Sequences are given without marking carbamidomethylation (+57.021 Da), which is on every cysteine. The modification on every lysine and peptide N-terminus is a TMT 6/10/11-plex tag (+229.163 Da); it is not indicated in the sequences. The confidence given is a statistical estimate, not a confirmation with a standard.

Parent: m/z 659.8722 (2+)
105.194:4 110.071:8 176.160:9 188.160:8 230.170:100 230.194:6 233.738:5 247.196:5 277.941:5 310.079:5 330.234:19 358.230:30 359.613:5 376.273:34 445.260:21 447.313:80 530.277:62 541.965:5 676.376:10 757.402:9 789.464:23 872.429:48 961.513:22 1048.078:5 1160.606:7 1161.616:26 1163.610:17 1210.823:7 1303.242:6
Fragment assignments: [(230.170, "intact tag"), (447.313, "y2"), (530.277, "b3"), (872.429, "b6"), (376.273, "y1"), (358.230, "b1"), (789.464, "y5"), (961.513, "y7"), (330.234, "a1"), (676.376, "y4"), (757.402, "b5")]
First choice: QGDLNDAK
P(correct): 0.99
Next best: nothing close
PTMs: only the fixed ones | Calculated mass: 1317.7294 Da | Error: +0.3 ppm | Matched intensity: 74% | Cleavages seen: 6 of 7 | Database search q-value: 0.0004 | Protein: Mitotic checkpoint serine/threonine-protein kinase BUB1 (BUB1, O43683) | Observed mass: 1317.730 Da | Cleavage: one end was not made by the enzyme

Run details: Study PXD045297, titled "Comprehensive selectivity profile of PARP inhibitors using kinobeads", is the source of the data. The sample derives from Homo sapiens. Experimental condition: material: lysate mix of HEK293, K-562, HepG2 cells and placenta; method: kinobeads pull-down, TMT labelled. For digestion, trypsin was used.